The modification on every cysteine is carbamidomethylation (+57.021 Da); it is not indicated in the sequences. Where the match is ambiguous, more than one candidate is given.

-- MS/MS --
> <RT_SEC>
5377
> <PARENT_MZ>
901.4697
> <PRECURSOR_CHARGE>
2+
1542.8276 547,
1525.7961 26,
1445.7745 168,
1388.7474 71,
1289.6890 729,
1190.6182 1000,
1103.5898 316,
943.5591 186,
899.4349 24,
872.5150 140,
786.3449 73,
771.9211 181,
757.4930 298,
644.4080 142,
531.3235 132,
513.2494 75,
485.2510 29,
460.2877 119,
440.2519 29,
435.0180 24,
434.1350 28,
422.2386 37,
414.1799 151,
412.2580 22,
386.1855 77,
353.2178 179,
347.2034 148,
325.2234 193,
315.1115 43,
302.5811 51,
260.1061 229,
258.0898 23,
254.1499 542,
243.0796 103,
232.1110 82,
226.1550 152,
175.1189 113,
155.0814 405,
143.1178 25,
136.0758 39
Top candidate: VCPGVVSCADILAITAR - confident
Monoisotopic mass: 1800.9226 Da
Cleavages seen: 14 of 16
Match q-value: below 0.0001
Protein: peroxidase (KK1_008660, A0A151TR07)
Position in protein: 59-75
Measured neutral mass: 1800.925 Da
Order not shown by the fragments: V1-C2, T15-A16
Interpreted peaks:
155.0814: int PG
175.1189: y1
232.1110: a2
254.1499: int PGV
258.0898: int CP
260.1061: b2
315.1115: int CPG
347.2034: y3
353.2178: int PGVV
386.1855: a4
414.1799: b4
434.1350: int SCAD
440.2519: int PGVVS
460.2877: y4
485.2510: a5
513.2494: b5
531.3235: y5
644.4080: y6
757.4930: y7
771.9211: y15 2+
872.5150: y8
943.5591: y9
1103.5898: y10
1190.6182: y11
1289.6890: y12
1388.7474: y13
1445.7745: y14
1525.7961: y15-NH3
1542.8276: y15

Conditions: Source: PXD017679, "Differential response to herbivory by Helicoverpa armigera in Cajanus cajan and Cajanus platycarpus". Derived from Cajanus cajan. The peptides result from digestion with trypsin. Source instrument: Q Exactive HF.